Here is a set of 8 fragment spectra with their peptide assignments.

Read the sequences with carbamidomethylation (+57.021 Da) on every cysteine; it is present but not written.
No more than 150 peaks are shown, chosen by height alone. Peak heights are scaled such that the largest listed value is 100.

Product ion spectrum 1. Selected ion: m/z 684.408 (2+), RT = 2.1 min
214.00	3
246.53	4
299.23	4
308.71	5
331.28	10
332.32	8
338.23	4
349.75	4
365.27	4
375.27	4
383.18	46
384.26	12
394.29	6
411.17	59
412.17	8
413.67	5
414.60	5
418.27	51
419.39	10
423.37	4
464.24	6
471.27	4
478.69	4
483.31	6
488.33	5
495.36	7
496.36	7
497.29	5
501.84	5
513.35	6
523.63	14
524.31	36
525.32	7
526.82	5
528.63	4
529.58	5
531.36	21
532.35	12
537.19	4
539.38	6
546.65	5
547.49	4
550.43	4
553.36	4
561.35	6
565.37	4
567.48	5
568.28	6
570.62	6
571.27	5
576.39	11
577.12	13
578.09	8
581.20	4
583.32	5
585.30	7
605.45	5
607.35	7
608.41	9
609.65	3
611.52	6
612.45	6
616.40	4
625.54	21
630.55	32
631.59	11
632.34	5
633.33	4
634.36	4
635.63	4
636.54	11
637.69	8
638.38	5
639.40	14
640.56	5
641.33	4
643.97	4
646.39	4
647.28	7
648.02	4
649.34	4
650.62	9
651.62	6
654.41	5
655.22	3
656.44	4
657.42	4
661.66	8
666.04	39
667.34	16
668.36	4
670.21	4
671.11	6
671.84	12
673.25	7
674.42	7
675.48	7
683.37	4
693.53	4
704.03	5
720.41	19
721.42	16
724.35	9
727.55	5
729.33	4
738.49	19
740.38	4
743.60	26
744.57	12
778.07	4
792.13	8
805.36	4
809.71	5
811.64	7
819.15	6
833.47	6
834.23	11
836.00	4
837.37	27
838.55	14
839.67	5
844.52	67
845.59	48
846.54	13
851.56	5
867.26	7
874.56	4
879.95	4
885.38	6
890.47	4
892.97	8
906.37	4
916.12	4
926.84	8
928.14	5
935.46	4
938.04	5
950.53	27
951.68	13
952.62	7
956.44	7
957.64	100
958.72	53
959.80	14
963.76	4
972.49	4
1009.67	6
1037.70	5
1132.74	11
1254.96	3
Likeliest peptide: (-17.03)-QEGIITLVLSIAK
Match probability: 0.99
Calculated mass: 1366.8072 Da
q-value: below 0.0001
Order not fixed by the main ion series: Q1-I4, I11-K13
Peak assignments: 331.28 = y3 | 418.27 = y4 | 531.36 = y5 | 630.55 = y6 | 743.60 = y7 | 844.52 = y8 | 957.64 = y9 | 411.17 = b4 | 524.31 = b5 | 738.49 = b7 | 837.37 = b8 | 950.53 = b9 | 513.35 = y5-18 | 612.45 = y6-18 | 607.35 = b6-18 | 720.41 = b7-18 | 1132.74 = b11-18 | 383.18 = a4 | 496.36 = a5 | 412.17 = b4 13C | 419.39 = y4 13C | 525.32 = b5 13C | 631.59 = y6 13C | 744.57 = y7 13C | 838.55 = b8 13C | 951.68 = b9 13C | 958.72 = y9 13C

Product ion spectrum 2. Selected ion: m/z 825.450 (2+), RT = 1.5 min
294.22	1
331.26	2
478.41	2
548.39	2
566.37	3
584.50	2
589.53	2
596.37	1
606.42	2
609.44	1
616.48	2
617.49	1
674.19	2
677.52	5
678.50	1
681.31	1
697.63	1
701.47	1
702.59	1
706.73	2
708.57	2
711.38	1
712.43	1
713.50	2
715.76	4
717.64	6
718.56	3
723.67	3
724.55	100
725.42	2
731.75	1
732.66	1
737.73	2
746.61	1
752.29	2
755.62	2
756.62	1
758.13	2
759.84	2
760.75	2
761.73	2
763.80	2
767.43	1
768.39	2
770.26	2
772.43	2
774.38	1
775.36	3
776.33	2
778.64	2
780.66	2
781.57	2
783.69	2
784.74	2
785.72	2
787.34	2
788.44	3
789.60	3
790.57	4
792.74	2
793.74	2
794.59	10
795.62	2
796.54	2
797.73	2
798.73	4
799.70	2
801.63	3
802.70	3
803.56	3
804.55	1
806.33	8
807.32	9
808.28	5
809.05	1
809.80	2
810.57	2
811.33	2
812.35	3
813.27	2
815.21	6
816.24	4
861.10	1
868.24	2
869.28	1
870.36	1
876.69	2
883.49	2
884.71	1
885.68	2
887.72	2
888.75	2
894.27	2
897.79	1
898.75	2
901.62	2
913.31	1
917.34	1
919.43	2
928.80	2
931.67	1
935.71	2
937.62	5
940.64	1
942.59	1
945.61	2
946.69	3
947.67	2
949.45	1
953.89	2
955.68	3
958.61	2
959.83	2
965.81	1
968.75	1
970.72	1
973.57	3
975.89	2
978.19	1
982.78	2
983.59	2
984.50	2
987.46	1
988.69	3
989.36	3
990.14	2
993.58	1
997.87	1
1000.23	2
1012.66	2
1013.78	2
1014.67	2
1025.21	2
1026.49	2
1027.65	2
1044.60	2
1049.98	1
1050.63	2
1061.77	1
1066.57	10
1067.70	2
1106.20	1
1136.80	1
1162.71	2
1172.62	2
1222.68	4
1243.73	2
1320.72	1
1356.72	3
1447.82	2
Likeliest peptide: TTPQGVEFLAQALFK
Match probability: 0.90
Calculated mass: 1648.8825 Da
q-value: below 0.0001
Order not fixed by the main ion series: P3-Q4, G5-V6, A12-L13, F14-K15
Peak assignments: 478.41 = y4 | 606.42 = y5 | 677.52 = y6 | 790.57 = y7 | 937.62 = y8 | 1066.57 = y9 | 1222.68 = y11 | 724.55 = y13^2 | 584.50 = b6 | 713.50 = b7 | 973.57 = b9 | 1172.62 = b11 | 1356.72 = b13 | 566.37 = b6-18 | 678.50 = y6 13C | 1067.70 = y9 13C

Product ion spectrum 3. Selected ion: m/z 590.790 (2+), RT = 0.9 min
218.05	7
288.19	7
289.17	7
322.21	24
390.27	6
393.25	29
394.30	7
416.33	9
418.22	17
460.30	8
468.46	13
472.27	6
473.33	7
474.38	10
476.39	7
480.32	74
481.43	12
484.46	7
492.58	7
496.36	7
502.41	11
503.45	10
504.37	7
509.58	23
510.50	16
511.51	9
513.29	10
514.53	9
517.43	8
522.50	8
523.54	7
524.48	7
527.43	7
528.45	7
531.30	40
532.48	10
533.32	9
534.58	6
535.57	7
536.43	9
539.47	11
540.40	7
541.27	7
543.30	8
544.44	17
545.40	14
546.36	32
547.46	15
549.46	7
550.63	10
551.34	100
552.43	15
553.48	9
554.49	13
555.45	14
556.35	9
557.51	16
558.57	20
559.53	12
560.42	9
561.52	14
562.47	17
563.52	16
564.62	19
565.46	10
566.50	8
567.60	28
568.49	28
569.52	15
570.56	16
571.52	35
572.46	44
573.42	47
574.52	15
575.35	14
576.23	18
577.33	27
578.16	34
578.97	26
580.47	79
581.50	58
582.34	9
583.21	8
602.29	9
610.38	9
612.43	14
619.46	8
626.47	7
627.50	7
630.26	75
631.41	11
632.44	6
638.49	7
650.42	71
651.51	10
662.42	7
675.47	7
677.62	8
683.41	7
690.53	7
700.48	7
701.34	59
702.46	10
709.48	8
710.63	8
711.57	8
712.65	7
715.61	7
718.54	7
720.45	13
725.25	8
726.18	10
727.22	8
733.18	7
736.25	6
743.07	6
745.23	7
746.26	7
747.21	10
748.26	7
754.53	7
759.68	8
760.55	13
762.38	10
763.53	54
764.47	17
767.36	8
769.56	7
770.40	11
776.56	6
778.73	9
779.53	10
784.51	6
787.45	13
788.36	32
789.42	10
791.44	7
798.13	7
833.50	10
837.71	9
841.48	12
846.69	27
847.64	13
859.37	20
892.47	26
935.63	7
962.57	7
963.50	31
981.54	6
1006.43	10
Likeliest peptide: GCAELVASAFR
Match probability: 0.99
Calculated mass: 1179.5706 Da
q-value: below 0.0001
Order not fixed by the main ion series: none
Peak assignments: 322.21 = y2 | 393.25 = y3 | 480.32 = y4 | 551.34 = y5 | 650.42 = y6 | 763.53 = y7 | 892.47 = y8 | 963.50 = y9 | 562.47 = y10^2 | 218.05 = b2 | 289.17 = b3 | 418.22 = b4 | 531.30 = b5 | 630.26 = b6 | 701.34 = b7 | 788.36 = b8 | 859.37 = b9 | 1006.43 = b10 | 683.41 = b7-18 | 770.40 = b8-18 | 394.30 = y3 13C | 481.43 = y4 13C | 532.48 = b5 13C | 552.43 = y5 13C | 631.41 = b6 13C | 651.51 = y6 13C | 702.46 = b7 13C | 764.47 = y7 13C | 789.42 = b8 13C

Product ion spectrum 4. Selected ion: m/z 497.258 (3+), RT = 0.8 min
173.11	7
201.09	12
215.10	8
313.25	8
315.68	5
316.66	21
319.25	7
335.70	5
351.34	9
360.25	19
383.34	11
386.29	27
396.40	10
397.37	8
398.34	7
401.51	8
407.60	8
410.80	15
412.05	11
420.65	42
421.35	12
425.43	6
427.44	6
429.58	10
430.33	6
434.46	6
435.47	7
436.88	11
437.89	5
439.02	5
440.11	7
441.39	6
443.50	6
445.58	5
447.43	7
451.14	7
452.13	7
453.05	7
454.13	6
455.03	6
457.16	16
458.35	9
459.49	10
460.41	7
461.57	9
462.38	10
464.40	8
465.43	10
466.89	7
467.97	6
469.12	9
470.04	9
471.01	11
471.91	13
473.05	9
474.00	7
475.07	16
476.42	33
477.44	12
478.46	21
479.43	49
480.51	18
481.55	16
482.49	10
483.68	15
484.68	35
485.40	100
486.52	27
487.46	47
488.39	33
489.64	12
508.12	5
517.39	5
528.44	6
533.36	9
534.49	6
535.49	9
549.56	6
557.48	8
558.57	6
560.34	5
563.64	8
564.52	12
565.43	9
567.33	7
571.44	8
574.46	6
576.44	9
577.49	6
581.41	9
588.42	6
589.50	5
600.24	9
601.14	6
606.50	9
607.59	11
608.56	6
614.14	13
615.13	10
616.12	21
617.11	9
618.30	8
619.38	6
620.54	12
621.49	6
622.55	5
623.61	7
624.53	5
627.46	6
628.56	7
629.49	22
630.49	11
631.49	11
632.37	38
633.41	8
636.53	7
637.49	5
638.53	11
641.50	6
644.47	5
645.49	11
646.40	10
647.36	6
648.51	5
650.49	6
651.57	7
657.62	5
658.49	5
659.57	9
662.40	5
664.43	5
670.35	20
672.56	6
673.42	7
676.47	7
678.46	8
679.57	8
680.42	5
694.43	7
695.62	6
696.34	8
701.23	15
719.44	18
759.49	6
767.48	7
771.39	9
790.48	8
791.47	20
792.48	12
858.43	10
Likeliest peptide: LTEINVTSPTCVR
Match probability: 0.99
Calculated mass: 1488.7606 Da
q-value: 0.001
Order not fixed by the main ion series: L1-T2, E3-I4, N5-V6, T10-R13
Peak assignments: 632.37 = y5 | 719.44 = y6 | 360.25 = y6^2 | 410.80 = y7^2 | 638.53 = y11^2 | 215.10 = b2 | 457.16 = b4 | 670.35 = b6 | 771.39 = b7 | 386.29 = b7^2 | 858.43 = b8 | 478.46 = b9^2 | 420.65 = b8-18^2 | 633.41 = y5 13C

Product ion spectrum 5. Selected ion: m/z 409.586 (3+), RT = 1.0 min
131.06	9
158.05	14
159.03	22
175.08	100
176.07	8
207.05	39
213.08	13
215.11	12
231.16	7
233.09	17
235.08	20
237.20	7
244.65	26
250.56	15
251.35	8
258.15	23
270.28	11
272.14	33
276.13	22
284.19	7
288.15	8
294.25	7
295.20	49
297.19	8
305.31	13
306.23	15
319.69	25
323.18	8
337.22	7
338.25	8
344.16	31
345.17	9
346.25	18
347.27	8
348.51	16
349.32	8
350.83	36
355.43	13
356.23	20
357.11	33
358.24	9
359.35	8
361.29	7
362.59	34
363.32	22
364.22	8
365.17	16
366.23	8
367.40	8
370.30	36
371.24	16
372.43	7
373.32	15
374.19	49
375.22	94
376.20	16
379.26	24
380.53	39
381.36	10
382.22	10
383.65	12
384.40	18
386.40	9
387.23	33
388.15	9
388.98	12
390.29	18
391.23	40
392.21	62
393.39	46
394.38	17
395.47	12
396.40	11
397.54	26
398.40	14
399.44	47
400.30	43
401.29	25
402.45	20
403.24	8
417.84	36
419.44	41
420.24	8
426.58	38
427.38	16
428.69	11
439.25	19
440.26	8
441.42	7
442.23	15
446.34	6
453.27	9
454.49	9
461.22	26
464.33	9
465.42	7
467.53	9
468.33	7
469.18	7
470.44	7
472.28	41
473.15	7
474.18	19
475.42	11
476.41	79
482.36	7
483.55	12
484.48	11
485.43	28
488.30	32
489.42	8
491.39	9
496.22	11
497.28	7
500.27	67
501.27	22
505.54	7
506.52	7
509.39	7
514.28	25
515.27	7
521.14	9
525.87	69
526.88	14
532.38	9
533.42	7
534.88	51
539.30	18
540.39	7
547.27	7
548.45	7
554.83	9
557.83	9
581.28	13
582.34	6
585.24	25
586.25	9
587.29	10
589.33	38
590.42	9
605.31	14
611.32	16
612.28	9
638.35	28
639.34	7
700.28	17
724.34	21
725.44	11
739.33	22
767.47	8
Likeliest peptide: SAVLAPVTIVTR
Match probability: 0.99
Calculated mass: 1225.7394 Da
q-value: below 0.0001
Order not fixed by the main ion series: S1-A2
Peak assignments: 175.08 = y1 | 276.13 = y2 | 375.22 = y3 | 488.30 = y4 | 589.33 = y5 | 428.69 = y8^2 | 485.43 = y9^2 | 534.88 = y10^2 | 159.03 = b2 | 442.23 = b5 | 539.30 = b6 | 270.28 = b6^2 | 638.35 = b7 | 319.69 = b7^2 | 739.33 = b8 | 370.30 = b8^2 | 476.41 = b10^2 | 131.06 = a2 | 258.15 = b3 or y2-18 | 376.20 = y3 13C | 489.42 = y4 13C | 540.39 = b6 13C | 590.42 = y5 13C | 639.34 = b7 13C

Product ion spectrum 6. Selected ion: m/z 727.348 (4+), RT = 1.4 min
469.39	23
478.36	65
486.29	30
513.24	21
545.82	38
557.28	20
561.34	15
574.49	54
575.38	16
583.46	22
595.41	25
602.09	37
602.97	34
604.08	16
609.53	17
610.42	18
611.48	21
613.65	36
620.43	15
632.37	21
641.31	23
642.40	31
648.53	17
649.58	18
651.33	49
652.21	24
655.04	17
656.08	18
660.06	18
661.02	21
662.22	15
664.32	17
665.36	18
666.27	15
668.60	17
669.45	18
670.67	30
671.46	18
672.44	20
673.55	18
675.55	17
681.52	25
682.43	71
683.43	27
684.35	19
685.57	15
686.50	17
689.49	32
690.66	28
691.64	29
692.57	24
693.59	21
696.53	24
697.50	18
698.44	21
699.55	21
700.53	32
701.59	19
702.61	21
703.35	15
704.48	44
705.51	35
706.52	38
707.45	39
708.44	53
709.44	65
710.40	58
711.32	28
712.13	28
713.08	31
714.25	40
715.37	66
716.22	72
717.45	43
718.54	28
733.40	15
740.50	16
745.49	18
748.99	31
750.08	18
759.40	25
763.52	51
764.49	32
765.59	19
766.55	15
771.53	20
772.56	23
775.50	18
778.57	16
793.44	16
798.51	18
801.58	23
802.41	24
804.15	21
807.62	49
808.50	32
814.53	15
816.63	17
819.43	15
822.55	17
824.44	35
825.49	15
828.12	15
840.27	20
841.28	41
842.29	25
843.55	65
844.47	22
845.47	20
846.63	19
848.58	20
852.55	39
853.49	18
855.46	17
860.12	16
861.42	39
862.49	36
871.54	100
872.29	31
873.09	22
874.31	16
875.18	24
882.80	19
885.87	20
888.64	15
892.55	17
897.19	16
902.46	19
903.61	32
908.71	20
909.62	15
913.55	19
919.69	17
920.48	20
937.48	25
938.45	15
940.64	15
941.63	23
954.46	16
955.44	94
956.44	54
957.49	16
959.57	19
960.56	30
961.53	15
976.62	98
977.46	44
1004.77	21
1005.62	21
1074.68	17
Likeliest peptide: FHDIPGMEYLCYSQPLPVSDATPLR
Match probability: 0.99
Calculated mass: 2905.3779 Da
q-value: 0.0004
Order not fixed by the main ion series: F1-I4, P5-L10, Y12-S13, P15-L16, P17-V18, T22-R25
Peak assignments: 486.29 = y4 | 557.28 = y5 | 672.44 = y6 | 759.40 = y7 | 955.44 = y9 | 772.56 = y14^2 | 852.55 = y15^2 | 513.24 = b4 | 807.62 = b13^2 | 871.54 = b14^2 | 976.62 = b16^2 | 1074.68 = b18^2 | 956.44 = y9 13C

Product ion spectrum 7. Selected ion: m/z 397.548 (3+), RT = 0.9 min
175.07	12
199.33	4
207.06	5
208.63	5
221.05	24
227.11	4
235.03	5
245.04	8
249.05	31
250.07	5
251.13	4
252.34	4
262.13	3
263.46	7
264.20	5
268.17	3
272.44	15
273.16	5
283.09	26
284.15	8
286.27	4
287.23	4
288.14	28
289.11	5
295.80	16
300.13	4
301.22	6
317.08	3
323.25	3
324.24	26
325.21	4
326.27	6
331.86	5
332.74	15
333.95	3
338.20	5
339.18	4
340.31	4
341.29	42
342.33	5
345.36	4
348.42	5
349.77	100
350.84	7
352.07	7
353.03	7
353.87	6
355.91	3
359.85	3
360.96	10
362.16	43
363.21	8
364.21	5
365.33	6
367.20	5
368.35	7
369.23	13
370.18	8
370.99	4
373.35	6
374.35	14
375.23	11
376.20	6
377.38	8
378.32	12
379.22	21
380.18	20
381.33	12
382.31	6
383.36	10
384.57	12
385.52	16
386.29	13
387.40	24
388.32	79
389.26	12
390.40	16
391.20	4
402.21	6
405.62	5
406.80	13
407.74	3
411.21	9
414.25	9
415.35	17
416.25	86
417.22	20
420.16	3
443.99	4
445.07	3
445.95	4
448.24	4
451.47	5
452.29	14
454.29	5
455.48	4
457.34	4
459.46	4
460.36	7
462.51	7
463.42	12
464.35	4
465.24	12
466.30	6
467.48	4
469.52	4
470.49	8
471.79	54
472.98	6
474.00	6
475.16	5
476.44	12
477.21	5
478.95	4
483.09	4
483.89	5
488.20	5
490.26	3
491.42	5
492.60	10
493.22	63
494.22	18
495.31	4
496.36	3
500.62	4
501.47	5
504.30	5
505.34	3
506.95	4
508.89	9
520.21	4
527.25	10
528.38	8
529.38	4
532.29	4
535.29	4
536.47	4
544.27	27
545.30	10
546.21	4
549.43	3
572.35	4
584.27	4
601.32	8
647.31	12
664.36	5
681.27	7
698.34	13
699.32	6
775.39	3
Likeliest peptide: TFIMPGQQLR
Match probability: 0.99
Calculated mass: 1189.6278 Da
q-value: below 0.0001
Order not fixed by the main ion series: T1-F2
Peak assignments: 175.07 = y1 | 288.14 = y2 | 416.25 = y3 | 544.27 = y4 | 601.32 = y5 | 698.34 = y6 | 349.77 = y6^2 | 415.35 = y7^2 | 471.79 = y8^2 | 249.05 = b2 | 362.16 = b3 | 493.22 = b4 | 295.80 = b5^2 | 647.31 = b6 | 324.24 = b6^2 | 775.39 = b7 | 388.32 = b7^2 | 452.29 = b8^2 | 508.89 = b9^2 | 527.25 = y4-17 | 221.05 = a2 | 465.24 = a4 | 363.21 = b3 13C | 417.22 = y3 13C | 494.22 = b4 13C | 699.32 = y6 13C

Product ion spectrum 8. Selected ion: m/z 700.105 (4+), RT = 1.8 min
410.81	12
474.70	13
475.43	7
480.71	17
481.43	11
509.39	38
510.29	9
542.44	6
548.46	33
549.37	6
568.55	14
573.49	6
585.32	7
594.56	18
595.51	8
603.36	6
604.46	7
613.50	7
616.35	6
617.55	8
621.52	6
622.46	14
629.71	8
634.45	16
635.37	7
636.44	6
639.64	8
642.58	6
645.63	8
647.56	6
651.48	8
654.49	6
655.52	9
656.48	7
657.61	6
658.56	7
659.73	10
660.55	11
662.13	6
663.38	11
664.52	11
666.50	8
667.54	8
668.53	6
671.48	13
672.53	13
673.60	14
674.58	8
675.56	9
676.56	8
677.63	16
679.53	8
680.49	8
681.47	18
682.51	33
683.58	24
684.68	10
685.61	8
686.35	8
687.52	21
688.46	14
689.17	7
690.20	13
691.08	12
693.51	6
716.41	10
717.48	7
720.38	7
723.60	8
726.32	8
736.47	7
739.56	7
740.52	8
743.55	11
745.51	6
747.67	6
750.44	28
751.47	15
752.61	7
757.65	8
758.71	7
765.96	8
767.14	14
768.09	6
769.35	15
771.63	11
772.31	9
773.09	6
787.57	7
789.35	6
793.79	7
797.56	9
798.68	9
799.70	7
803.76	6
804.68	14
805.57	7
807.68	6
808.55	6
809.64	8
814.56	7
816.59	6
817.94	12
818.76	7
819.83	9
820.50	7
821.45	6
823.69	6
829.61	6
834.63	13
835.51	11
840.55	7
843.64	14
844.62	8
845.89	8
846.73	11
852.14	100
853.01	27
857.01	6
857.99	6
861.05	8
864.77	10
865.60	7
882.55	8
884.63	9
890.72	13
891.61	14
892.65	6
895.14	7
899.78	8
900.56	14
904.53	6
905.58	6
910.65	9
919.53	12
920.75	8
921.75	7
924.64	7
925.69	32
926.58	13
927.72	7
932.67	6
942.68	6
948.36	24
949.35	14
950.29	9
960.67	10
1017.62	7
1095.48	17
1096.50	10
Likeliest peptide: LM(+15.99)PEFWQFPTVSMGLGPIGAIYQAK
Match probability: 0.90
Calculated mass: 2796.4019 Da
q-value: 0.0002
Order not fixed by the main ion series: L1-F5, P9-M13, P17-I18, Y22-K25
Peak assignments: 509.39 = y4 | 622.46 = y5 | 693.51 = y6 | 750.44 = y7 | 960.67 = y9 | 1017.62 = y10 | 594.56 = y12^2 | 852.14 = y17^2 | 925.69 = y18^2 | 634.45 = b5 | 820.50 = b6 | 948.36 = b7 | 1095.48 = b8 | 548.46 = b8^2 | 834.63 = b14^2 | 919.53 = b16^2 | 510.29 = y4 13C | 635.37 = b5 13C | 751.47 = y7 13C | 949.35 = b7 13C | 1096.50 = b8 13C

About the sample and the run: The protease here was trypsin. For these measurements the instrument was LTQ Orbitrap Velos. Low-resolution MS/MS; allow 0.5 m/z on fragment masses.